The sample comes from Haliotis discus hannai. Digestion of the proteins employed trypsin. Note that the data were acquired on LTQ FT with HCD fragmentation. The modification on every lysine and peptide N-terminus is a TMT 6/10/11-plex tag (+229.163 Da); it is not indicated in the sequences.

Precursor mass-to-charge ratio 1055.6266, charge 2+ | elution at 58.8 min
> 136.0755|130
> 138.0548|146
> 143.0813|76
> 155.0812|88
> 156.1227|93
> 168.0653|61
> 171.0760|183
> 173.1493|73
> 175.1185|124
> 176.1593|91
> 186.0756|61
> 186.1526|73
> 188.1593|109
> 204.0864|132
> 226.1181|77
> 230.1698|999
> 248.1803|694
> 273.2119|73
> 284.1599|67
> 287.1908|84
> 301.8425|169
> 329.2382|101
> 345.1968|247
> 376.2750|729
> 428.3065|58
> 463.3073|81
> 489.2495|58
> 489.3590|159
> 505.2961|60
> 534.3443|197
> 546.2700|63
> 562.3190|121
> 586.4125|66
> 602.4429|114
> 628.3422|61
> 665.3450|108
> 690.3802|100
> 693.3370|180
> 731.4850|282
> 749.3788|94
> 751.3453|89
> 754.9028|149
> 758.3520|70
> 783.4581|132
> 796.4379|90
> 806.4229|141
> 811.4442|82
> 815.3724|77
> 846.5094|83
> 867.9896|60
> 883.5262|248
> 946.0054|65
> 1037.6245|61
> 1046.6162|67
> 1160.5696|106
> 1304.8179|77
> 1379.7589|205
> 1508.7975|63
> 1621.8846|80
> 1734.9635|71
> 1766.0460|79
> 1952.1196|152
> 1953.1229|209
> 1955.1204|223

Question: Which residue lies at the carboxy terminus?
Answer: Lysine (K).

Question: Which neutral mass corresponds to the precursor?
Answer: 2109.239 Da, which is the difference m/z − 1.00728 multiplied by 2.

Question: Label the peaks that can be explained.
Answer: cleaved tag = 230.1698, b1 = 345.1968, y1 = 376.2750, b3 = 489.2495, y2 = 489.3590, b4 = 546.2700, y3 = 602.4429, a5 = 665.3450, b9++ = 690.3802, b5 = 693.3370, y4 = 731.4850, b10++ = 754.9028, b6 = 806.4229, b11++ = 811.4442, y5 = 846.5094, b12++ = 867.9896, y12++ = 883.5262, prec-H2O++ = 1046.6162, y7 = 1304.8179, b9 = 1379.7589, b10 = 1508.7975, b11 = 1621.8846, b12 = 1734.9635, y12 = 1766.0460

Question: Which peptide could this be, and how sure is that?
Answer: DGSGFITKDELIK (prob. 99%)

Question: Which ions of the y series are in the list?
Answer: y1, y2, y3, y4, y5, y7 and y12.